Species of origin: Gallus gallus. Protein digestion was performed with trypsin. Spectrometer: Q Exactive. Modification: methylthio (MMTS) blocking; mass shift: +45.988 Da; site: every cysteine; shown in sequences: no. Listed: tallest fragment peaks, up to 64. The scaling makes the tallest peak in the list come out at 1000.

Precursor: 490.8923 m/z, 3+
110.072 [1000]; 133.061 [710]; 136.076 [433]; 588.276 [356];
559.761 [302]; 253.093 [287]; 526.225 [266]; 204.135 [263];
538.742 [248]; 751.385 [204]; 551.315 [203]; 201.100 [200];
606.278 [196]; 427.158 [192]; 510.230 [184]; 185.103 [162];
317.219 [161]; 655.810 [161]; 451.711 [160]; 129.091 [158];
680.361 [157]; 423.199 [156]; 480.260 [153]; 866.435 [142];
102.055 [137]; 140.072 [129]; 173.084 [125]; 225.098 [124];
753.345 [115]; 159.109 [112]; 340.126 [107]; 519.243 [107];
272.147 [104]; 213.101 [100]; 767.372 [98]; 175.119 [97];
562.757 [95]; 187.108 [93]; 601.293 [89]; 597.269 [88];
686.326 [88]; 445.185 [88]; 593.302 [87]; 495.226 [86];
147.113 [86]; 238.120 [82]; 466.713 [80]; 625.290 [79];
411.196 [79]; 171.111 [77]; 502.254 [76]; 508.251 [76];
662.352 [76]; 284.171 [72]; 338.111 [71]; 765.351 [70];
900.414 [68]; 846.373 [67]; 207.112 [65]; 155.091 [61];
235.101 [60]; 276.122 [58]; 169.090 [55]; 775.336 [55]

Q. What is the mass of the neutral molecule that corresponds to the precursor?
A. The m/z less the proton mass (1.00728), all multiplied by 3, is 1469.655 Da.

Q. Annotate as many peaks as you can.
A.
133.061,y2+ +GG
775.336,y8+
846.373,y9+ +A
187.108,b2+ +VS
411.196,b4+ +SH
526.225,b5+ +D
625.290,b6+ +V
753.345,b8+ +AG
866.435,b9+ +L
502.254,b10++ +H
559.761,b11++ +D
588.276,b12++ +G
340.126,SHD internal
423.199,HDVA internal
427.158,SSHD internal
110.072,imm. H
136.076,imm. Y

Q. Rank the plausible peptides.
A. VSSHDVAGLHDGYGG
Confidence: very high

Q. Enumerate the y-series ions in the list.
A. y2, y8 and y9.

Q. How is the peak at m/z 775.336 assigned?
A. The m/z 775.336 peak is y8+, meaning the last 8 residues (GLHDGYGG), charge 1+.

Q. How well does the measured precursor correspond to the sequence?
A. Expected m/z 490.8918; deviation +1.1 ppm.

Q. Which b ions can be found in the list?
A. b2, b4, b5, b6, b8, b9, b10, b11 and b12.